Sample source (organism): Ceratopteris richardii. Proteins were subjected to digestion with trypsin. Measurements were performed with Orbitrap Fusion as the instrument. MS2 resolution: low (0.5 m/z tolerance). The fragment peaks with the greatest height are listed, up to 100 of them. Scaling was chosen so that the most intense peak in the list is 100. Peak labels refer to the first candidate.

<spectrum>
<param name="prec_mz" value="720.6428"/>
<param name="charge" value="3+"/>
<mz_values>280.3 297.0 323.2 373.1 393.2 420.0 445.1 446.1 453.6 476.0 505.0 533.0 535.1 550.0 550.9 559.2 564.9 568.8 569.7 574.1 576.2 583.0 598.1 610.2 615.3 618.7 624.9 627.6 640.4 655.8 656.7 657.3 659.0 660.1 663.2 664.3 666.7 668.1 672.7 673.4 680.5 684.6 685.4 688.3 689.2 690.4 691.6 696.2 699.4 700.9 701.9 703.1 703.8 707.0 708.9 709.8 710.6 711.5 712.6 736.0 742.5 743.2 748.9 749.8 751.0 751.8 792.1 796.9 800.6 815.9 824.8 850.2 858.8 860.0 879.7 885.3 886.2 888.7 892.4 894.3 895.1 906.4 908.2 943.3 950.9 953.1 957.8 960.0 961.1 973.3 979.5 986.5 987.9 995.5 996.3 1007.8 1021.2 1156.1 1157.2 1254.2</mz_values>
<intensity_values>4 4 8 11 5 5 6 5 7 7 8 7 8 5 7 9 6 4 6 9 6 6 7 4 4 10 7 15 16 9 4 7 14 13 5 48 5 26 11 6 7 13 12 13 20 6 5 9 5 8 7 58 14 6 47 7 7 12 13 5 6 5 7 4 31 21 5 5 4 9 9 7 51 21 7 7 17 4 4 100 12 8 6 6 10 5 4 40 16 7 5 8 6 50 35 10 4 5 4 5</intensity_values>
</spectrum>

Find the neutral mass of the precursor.
The expression (m/z − 1.00728) × 3 evaluates to 2158.907 Da.

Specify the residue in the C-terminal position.
Lysine (K)

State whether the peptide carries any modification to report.
No modifications to list.

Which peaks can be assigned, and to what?
663.2	y5
906.4	y7 +NE
751.0	y13^2
858.8	y15^2 +SQ
894.3	y16^2 +A
960.0	y17^2 +M
640.4	y17^3
995.5	y18^2 +A
664.3	y18^3
373.1	b4
627.6	b13^2
684.6	b14^2 +N
1007.8	b19^2
950.9	y17-H2O^2
618.7	b13-H2O^2
688.3	a8

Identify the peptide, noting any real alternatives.
#1 GLAMASQGDHQSANEEEEEK, 99%

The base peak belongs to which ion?
m/z 894.3 represents y16^2, namely the last 16 residues (ASQGDHQSANEEEEEK), charge 2+.

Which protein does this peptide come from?
Histidine kinase/HSP90-like ATPase domain-containing protein (KP509_31G021500, A0A8T2QW36), residues 764 to 783.

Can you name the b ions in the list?
b4, b13, b14 and b19.

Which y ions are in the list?
y5, y7, y13, y15, y16, y17 and y18.